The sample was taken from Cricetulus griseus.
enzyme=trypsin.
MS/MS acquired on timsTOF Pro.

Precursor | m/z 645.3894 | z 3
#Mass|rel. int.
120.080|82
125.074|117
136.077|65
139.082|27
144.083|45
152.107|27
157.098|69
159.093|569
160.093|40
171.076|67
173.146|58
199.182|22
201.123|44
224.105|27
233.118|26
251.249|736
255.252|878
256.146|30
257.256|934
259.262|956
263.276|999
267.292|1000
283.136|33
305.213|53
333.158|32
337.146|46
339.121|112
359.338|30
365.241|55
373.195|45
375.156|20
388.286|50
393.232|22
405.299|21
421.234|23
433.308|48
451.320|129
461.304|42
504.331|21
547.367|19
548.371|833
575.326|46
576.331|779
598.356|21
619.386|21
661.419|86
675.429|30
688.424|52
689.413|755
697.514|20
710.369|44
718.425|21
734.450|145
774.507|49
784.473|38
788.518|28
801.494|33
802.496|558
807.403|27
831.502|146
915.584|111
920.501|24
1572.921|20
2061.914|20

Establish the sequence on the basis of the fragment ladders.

With m/z 645.3894 and charge 3+, the precursor has a neutral mass of 1933.146 Da.

y ladder, starting at 19.018 for water plus a proton, read from the C-terminus:
y1 451.320: +432.302 = K(+304.21)
y2 548.371: +97.051 = P
y3 734.450: +186.079 = W
y4 831.502: +97.052 = P
y? 1572.921: +741.419 = a gap that this step does not resolve
Mass difference, last y ion to MH+: 361.23 = G with the terminal +304.21

b ions read from the N-terminal end; the starting point is a proton (1.007):
b? 461.304: +460.297 = a mass that would fit R, or G + V, after taking off the terminal +304.21
b? 576.331: +115.027 = D
b? 689.413: +113.082 = L/I
b? 802.496: +113.083 = L/I
b? 915.584: +113.088 = L/I

From b 461.304, y 1572.921 and the neutral mass: 99.06 = V
From b 915.584, y 831.502 and the neutral mass: 188.07 = a mass that would fit G + M, or S + T

Result: (+304.21)-GVDLLL(188.07 Da)PWPK(+304.21), incomplete where a mass is shown. Mass does not tell L from I, so L stands for either.

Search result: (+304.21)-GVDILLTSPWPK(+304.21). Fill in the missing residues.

188.07 = TS (calculated 188.080)
The whole peptide comes to 1933.153 Da, against 1933.146 measured.

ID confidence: 99%
Assigned peaks: {"Imm-W": 159.093, "whole tag": 305.213, "a(2)": 433.308, "y(1)": 451.320, "b(2)": 461.304, "y(2)": 548.371, "b(3)": 576.331, "a(4)": 661.419, "b(4)": 689.413, "y(3)": 734.450, "a(5)": 774.507, "b(5)": 802.496, "y(4)": 831.502, "b(6)": 915.584, "y(11)": 1572.921}